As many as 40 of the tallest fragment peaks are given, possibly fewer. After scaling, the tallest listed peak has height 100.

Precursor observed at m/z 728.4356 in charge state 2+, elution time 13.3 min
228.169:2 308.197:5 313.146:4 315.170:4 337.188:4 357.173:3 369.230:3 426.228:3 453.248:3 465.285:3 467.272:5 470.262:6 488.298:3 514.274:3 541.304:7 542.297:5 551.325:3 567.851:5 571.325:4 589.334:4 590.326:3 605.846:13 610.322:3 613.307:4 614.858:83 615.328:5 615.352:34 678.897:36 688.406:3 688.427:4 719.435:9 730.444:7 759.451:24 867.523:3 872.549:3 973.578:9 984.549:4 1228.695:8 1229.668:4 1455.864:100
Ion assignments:
228.17  b2
308.20  b3-NH3
357.17  internal PSAT
465.29  b5-H2O
571.33  y5-H2O
589.33  y5
605.85  y12-H2O++
614.86  y12++
678.90  y13++
688.41  y6
719.44  precursor-H2O++
759.45  y7
867.52  b9
973.58  y9
1228.70  y12
1455.86  precursor
Call: VKPSATIAVSQKAR
Probability: 90%
Mods: none; Elemental formula: C63H114N20O19; Calculated monoisotopic mass: 1454.8569 Da; Intensity explained: 71%; Cleavages seen: 6 of 13; Stretches of unproven order: P3-A5, T6-I7, S10-R14

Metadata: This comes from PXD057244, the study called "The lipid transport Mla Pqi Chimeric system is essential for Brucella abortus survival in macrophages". Organism: Brucella abortus. Conditions of this sample: material: cell lysate; extract: Strep-tag affinity pull-down of MpcA (MagStrep XT beads). Proteolysis was carried out with trypsin. Mass spectrometer used: timsTOF Pro.